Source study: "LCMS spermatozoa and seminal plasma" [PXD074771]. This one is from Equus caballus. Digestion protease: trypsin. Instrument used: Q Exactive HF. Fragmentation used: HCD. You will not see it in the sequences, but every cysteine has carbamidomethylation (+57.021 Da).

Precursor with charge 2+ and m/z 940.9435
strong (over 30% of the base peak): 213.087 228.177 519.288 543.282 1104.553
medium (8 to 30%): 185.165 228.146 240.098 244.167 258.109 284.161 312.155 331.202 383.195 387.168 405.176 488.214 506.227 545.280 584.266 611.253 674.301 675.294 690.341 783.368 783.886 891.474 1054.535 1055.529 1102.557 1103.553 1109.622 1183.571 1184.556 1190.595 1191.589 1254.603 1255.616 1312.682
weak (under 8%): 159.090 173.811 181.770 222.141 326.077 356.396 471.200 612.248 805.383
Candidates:
* [Formyl]-GATFTWSPLSGNDPFQK (unlikely)
Observed mass: 1879.872 Da
Peaks accounted for: 519.288 y4, 488.214 b5-H2O, 506.227 b5, 258.109 b3, 240.098 b3-H2O, 1102.557 y10, 405.176 b4, 387.168 b4-H2O, 584.266 internal PLSGND, 674.301 b6-H2O, 159.090 imm. W, 805.383 y7